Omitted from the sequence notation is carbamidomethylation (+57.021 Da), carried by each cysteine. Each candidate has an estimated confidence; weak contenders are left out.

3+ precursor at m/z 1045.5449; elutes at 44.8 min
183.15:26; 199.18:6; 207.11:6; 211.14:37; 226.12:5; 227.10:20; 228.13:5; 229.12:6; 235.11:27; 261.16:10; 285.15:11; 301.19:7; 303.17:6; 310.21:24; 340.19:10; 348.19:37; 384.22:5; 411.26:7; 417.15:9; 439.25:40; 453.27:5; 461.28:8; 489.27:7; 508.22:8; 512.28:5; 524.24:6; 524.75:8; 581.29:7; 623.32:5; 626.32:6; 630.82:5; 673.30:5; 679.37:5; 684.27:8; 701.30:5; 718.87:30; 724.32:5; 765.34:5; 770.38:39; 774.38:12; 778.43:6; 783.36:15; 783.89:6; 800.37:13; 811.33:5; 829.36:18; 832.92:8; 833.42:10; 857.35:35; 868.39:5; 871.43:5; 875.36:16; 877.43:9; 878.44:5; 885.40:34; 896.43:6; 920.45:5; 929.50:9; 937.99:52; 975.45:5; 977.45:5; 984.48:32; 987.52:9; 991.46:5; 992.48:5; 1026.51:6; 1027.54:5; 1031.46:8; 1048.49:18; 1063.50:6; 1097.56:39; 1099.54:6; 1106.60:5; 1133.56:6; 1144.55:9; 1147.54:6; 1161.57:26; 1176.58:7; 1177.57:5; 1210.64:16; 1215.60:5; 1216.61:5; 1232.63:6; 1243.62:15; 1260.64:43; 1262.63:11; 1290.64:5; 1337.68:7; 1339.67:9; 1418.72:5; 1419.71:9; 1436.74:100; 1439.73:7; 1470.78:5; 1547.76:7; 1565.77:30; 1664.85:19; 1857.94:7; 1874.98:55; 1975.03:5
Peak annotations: y13 1436.74, y17 1874.98, y17++ 937.99, b11 1260.64, PIVE internal 439.25, y7 770.38, y10 1097.56, b3 348.19, PI internal 211.14, y8 885.40, y9 984.48, y13++ 718.87, y14 1565.77, b2 235.11, b10 1161.57, PI-CO internal 183.15, LVP internal 310.21, EP internal 227.10, y15 1664.85, b9 1048.49, y11 1210.64, y14-H2O++ 774.38, NGL internal 285.15, y15++ iso1 833.42, y2 261.16, PEI internal 340.19, b10-NH3 1144.55, y12 1339.67, b7 877.43, y18++ 987.52, CQQ internal 417.15, y13-NH3 1419.71, y15++ 832.92, b4 461.28, b9-NH3 1031.46, y4 489.27, y17-NH3 1857.94, y24++ 1337.68, y14-H2O 1547.76, VE internal 229.12, y5 626.32, a2 207.11, y13-H2O 1418.72, b13 1470.78, IN internal 228.13, PEIL internal 453.27, b8 991.46, NGLV internal 384.22
Proposed peptides:
* YAIICQQNGLVPIVEPEILVDGSHDINK: 0.99
Modifications: only the fixed ones
Molecular formula: C139H224N36O44S
Mass error: +0.3 ppm
Bond coverage: 20 of 27
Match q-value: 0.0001
Observed mass: 3133.613 Da
Order not fixed by the main ion series: Y1-A2, C5-Q7, P12-I13, G22-S23, D25-I26, N27-K28

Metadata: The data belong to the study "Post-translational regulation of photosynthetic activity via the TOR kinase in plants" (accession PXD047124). The sample was obtained from Nicotiana benthamiana. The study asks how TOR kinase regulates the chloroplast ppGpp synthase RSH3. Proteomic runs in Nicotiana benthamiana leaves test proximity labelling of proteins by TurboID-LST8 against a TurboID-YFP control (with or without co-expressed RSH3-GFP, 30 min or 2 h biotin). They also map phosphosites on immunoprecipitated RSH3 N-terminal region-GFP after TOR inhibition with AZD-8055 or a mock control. The sample: material: leaf; treatment: biotin labelling; extract: streptavidin enrichment of biotinylated proteins. For digestion, trypsin was used. The spectra come from Q Exactive, and fragmentation was by HCD.